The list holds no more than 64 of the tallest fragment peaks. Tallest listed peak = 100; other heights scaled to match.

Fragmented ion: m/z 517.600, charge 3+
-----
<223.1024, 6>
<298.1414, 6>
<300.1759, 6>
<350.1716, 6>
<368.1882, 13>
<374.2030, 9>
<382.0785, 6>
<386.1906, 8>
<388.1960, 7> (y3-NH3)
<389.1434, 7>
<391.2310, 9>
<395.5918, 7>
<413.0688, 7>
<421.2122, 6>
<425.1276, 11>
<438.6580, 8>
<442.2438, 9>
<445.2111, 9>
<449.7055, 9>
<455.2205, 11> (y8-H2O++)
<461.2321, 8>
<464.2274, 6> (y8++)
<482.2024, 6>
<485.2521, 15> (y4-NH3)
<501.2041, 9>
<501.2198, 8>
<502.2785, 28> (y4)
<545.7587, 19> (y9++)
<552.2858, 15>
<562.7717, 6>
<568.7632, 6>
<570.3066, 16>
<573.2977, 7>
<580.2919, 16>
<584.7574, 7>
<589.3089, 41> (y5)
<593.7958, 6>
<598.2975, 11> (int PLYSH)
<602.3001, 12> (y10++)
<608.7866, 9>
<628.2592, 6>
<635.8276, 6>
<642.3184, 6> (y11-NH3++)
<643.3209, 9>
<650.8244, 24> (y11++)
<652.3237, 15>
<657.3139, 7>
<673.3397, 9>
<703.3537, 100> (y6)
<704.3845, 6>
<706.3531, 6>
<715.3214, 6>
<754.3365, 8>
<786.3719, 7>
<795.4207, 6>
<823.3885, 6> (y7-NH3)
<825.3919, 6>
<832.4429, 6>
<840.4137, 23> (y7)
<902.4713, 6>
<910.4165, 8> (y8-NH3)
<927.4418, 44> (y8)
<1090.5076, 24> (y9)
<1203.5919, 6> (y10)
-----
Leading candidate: IHPLYSHNSPMVR
P(correct): 0.99
Alternatives: none found
Mods: none
Theoretical neutral mass: 1549.7824 Da
Bonds covered: 8 of 12
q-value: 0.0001
Protein: ferroxidase (f5, A0A674CXK4)
Order not shown by the fragments: I1-H2, P10-R13

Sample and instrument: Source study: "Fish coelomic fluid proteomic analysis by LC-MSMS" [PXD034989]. Proteins were subjected to digestion with trypsin. Mass spectrometer used: timsTOF Pro.